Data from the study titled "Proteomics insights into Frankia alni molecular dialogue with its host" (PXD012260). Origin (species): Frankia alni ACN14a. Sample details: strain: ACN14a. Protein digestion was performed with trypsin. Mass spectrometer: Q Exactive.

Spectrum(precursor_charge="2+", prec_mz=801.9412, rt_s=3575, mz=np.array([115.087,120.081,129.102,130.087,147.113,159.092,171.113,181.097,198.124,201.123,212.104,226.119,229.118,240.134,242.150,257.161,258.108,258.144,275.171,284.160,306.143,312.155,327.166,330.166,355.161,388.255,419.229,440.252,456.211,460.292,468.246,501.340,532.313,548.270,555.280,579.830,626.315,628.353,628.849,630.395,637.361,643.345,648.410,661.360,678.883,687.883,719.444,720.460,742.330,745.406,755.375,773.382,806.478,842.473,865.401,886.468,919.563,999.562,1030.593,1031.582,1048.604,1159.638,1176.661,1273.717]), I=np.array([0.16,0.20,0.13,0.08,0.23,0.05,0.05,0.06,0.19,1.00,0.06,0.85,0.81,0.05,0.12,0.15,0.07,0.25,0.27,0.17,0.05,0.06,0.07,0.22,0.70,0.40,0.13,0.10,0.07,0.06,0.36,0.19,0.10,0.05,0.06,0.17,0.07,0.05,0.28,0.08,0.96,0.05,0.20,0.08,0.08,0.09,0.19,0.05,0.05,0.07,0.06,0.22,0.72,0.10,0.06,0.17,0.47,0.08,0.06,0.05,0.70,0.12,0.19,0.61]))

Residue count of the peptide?
Residues: 14.

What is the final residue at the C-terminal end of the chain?
K = lysine.

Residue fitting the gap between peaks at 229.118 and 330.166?
gap=101.048; residue=threonine (T); residue mass=101.048

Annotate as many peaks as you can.
120.081  imm. F
129.102  y1-H2O
130.087  y1-NH3
147.113  y1
198.124  int(PQ-CO)
201.123  a2
226.119  int(PQ)
229.118  b2
242.150  int(LQ)
257.161  y2-H2O
258.108  int(QE)
258.144  y2-NH3
275.171  y2
306.143  int(SAF)
312.155  b3-H2O
327.166  int(TPQ)
330.166  b3
355.161  int(PQE)
388.255  y3
419.229  int(ISAF)
440.252  int(LTPQ)
456.211  int(TPQE)
468.246  int(PQEI)
501.340  y4
555.280  b5
579.830  y10-H2O(2+)
626.315  int(PQEISA)
628.353  y11-H2O(2+)
628.849  y11-NH3(2+)
637.361  y11(2+)
648.410  y5
678.883  y12-H2O(2+)
687.883  y12(2+)
719.444  y6
806.478  y7
919.563  y8
1030.593  y9-H2O
1031.582  y9-NH3
1048.604  y9
1159.638  y10-NH3
1176.661  y10
1273.717  y11

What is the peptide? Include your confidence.
DLTPQEISAFILQK 0.99

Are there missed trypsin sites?
It has none.